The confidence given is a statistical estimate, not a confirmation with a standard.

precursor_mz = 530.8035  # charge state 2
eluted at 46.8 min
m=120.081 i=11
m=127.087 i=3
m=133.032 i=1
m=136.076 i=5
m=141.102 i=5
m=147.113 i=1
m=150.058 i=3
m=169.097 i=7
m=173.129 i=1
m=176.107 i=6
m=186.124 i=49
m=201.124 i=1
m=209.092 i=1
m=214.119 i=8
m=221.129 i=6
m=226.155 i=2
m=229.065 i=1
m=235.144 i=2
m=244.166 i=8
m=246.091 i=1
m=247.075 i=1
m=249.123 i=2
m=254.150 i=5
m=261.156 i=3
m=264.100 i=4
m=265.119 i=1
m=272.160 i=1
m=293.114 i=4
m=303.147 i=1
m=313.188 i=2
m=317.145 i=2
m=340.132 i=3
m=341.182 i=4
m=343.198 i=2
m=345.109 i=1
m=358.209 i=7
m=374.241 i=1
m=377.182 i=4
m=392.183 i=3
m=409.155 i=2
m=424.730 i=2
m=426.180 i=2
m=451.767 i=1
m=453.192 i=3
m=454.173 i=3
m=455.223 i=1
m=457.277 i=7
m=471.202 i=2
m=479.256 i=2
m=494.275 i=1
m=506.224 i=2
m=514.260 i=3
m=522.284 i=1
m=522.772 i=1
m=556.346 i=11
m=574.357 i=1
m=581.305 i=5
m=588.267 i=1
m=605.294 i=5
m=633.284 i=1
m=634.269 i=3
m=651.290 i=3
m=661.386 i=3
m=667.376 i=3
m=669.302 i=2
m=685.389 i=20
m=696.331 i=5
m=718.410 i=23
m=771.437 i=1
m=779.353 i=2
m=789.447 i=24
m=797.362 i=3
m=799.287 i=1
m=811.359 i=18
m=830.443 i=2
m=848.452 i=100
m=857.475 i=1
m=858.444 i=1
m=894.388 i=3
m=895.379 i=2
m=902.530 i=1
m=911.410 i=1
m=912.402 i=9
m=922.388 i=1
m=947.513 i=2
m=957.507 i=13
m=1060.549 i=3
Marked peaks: 147.11: y1; 261.16: y2; 374.24: y3; 574.36: y5; 661.39: y6; 718.41: y7; 789.45: y8; 902.53: y9; 451.77: y9²⁺; 272.16: b3; 343.20: b4; 556.35: y5-H2O; 771.44: y8-H2O; 254.15: b3-H2O; 244.17: a3
Candidate: ASIAGSSIINK, almost certain
Mods: none
Molecular formula: C45H81N13O16
Theoretical neutral mass: 1059.5924 Da
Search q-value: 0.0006
Organism: Homo sapiens
Neutral mass: 1059.592 Da
Stretches of unproven order: A1-S2, S7-I8
Probable co-eluting peptide: NVYEVVNPK (2+, m/z 531.29): 214.12: b2; 358.21: y3; 377.18: b3; 457.28: y4; 506.22: b4; 605.29: b5; 685.39: y6; 848.45: y7

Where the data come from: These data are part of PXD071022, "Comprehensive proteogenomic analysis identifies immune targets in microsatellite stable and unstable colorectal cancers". organism=Homo sapiens. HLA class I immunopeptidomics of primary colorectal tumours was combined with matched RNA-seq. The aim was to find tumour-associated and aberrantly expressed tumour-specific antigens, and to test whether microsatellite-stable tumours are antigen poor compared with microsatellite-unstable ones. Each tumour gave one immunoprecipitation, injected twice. Experimental condition: material: primary tumor tissue (colon); clinical group: gastrointestinal stromal tumor; extract: HLA class I peptides (W6/32 immunoprecipitation). Keep in mind that nobody digested this sample with a protease before measuring it. The measurements were made on Orbitrap Ascend.